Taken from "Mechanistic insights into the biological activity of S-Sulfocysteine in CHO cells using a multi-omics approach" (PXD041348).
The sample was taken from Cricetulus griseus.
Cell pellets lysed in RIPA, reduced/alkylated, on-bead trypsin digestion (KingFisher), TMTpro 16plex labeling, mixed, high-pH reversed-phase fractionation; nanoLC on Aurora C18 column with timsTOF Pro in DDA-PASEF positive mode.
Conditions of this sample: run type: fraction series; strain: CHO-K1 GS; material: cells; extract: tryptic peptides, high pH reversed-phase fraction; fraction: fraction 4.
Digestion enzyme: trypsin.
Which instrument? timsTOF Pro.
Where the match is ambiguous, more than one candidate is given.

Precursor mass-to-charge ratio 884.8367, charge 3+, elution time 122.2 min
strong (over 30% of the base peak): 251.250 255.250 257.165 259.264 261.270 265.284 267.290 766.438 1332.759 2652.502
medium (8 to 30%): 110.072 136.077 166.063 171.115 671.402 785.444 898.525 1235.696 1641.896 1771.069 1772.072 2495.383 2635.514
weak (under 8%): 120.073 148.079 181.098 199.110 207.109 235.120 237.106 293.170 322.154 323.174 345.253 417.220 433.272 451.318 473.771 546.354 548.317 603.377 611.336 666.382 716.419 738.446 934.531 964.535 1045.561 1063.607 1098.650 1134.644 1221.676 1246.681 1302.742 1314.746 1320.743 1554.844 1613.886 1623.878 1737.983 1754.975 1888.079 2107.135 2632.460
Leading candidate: [+304.2071]-QIGYPTVASVPHSIINGYK[+304.2071] - 99%
Formula: C110[13C]14H196N26[15N]4O33 | Monoisotopic mass: 2651.4932 Da | Backbone bonds with an ion: 16 of 18 | Specificity: one end was not made by the enzyme | Residues whose order the peaks leave open: P5-T6, G17-Y18
Fragment assignments: [(451.318, "y1"), (671.402, "y3"), (785.444, "y4"), (898.525, "y5"), (1098.650, "y7"), (1235.696, "y8"), (1332.759, "y9"), (716.419, "y10++"), (2107.135, "y17"), (433.272, "b1"), (546.354, "b2"), (603.377, "b3"), (766.438, "b4"), (964.535, "b6"), (1063.607, "b7"), (1134.644, "b8"), (1221.676, "b9"), (1320.743, "b10"), (1554.844, "b12"), (1641.896, "b13"), (1754.975, "b14"), (934.531, "b15++"), (1314.746, "y9-H2O"), (1045.561, "y17-NH3++"), (1302.742, "b10-H2O"), (1623.878, "b13-H2O"), (738.446, "a4"), (1613.886, "a13"), (2652.502, "prec"), (548.317, "PHSII internal"), (110.072, "imm. H"), (136.077, "imm. Y")]